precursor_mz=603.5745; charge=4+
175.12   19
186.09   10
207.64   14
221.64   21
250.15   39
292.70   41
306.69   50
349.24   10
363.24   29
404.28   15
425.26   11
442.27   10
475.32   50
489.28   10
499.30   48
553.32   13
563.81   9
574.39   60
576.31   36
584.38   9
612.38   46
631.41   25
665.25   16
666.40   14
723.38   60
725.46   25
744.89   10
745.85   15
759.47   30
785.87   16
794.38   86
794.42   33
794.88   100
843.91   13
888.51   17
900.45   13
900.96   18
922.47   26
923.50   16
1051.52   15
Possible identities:
- [TMTpro]-HGLLVPNNTTDQELQHIR and a sodium ion in place of a proton (+21.982 Da), position not fixed by the fragments, probability 90%
Source protein: Eukaryotic translation initiation factor 6 (Eif6, O55135)
Protein positions: 68-85
Protein's organism: Mus musculus
Observed mass: 2410.269 Da
Peak annotations: y1 = 175.12, y3 = 425.26, y4 = 553.32, y5 = 666.40, y7 = 923.50, y12++ = 745.85, y13++ = 794.38, y14++ = 843.91, y15++ = 900.45, b1 = 442.27, b1++ = 221.64, b2 = 499.30, b2++ = 250.15, b3 = 612.38, b3++ = 306.69, b4 = 725.46, b4++ = 363.24, b11++ = 744.89, y13-NH3++ = 785.87, a3 = 584.38, int. PNNTTD[Cation:Na] = 665.25, y13++ isotope = 794.88, y15++ isotope = 900.96

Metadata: The sample derives from Mus musculus. The study develops a luminescence-based high-throughput assay for GLUT4 translocation and identifies a small-molecule insulin sensitizer that acts through Unc119 proteins, independently of PPAR. Proteomics samples were TMTpro 16-plex labelled, pooled and fractionated, so each run holds a mix of conditions. Recorded for this sample: multiplex: pooled TMTpro-16plex channels of mixed experimental conditions. Proteins were digested with trypsin. Acquisition details: instrument Orbitrap Eclipse, fragmentation HCD.